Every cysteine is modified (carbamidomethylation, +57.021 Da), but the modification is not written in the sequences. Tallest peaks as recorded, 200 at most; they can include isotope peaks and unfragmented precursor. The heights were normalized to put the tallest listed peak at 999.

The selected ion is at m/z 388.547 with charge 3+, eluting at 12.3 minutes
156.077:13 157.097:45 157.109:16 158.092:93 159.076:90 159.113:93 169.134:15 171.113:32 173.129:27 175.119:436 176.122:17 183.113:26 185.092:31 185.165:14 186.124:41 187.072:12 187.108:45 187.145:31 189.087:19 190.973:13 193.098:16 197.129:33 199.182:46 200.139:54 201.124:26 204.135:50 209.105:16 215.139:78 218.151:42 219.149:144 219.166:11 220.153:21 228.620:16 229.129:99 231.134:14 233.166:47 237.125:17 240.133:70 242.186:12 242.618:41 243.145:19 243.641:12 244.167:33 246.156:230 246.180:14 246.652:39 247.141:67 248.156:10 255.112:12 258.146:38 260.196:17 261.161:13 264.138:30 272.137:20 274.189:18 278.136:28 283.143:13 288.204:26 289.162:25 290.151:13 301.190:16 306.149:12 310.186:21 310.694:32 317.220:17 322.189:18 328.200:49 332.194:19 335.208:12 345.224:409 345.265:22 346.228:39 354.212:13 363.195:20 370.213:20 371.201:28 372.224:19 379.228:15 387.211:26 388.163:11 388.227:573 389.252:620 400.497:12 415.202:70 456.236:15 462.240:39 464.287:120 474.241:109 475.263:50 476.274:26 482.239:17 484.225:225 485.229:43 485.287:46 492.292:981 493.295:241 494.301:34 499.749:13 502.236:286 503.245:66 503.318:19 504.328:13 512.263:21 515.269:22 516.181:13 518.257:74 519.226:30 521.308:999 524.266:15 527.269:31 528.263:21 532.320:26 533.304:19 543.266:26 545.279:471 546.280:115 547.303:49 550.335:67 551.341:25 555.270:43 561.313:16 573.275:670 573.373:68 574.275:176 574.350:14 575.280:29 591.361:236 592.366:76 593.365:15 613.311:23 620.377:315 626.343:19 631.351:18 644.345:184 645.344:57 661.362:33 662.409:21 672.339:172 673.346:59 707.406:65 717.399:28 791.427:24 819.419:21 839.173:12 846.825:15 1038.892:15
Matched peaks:
  157.11 y1-H2O
  158.09 y1-NH3
  159.08 int(SA)
  171.11 int(AV)
  175.12 y1
  176.12 y1 13C
  229.13 y2-NH3
  240.13 int(SAV-H2O)
  242.62 b6-H2O++
  246.16 y2
  246.65 y4++
  258.15 int(SAV)
  278.14 b7-H2O++
  328.20 y3-NH3
  345.22 y3
  346.23 y3 13C
  387.21 a5
  415.20 b5
  474.24 a6
  475.26 y4-NH3
  484.23 b6-H2O
  485.23 b6-H2O 13C
  492.29 y4
  493.30 y4 13C
  494.30 y4 13C2
  502.24 b6
  545.28 a7
  546.28 a7 13C
  555.27 b7-H2O
  573.28 b7
  574.28 b7 13C
  575.28 b7 13C2
  591.36 y5
  592.37 y5 13C
  593.37 y5 13C2
  644.35 a8
  645.34 a8 13C
  672.34 b8
  673.35 b8 13C
  819.42 b9
Best match: RGSGGSAVFVAR
Assignment confidence: 0.99
Lower-ranked matches: -
PTMs: none
Elemental formula: C49H82N18O15
Matched intensity: 53%
Cleavages seen: 7 of 11
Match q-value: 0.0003
Stretches of unproven order: R1-G5

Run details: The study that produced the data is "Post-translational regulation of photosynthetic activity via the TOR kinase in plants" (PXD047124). Species: Nicotiana benthamiana. Experimental condition: material: leaf; treatment: vehicle (DMSO). Proteins were digested with trypsin. For these measurements the instrument was Q Exactive and fragmentation was done by HCD.